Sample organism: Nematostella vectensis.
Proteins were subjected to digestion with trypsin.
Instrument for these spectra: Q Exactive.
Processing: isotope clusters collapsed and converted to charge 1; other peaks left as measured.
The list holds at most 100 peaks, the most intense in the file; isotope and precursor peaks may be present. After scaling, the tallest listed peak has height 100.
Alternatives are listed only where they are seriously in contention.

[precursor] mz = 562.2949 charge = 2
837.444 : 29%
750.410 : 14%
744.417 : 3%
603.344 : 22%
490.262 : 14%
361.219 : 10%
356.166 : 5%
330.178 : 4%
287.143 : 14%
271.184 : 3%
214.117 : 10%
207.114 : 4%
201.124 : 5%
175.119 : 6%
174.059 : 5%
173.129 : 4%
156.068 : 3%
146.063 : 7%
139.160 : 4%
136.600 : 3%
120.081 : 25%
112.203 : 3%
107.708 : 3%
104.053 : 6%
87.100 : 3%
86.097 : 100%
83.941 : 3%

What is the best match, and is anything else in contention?
[+42.0106]-MLSFLESVR
How sure: 0.99

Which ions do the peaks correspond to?
  86.10 L/I immonium
  87.10 L/I immonium M+1
  104.05 M immonium
  120.08 F immonium
  146.06 a1+
  173.13 internal LS-CO
  174.06 b1+
  175.12 y1+
  201.12 internal LS
  287.14 b2+
  356.17 b3-H2O+
  361.22 y3+
  490.26 y4+
  603.34 y5+
  750.41 y6+
  837.44 y7+